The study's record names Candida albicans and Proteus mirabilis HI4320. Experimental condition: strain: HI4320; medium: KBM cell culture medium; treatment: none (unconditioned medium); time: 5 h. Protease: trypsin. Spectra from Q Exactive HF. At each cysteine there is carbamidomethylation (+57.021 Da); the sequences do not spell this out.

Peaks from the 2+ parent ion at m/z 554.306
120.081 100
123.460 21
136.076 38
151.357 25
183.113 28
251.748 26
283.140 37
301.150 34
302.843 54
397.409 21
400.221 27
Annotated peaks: 301.15 = b3, 400.22 = b4, 283.14 = b3-18, 120.08 = immonium F
ID: ATQVIFQTTV
Certainty: tentative, 60%
Close rivals: -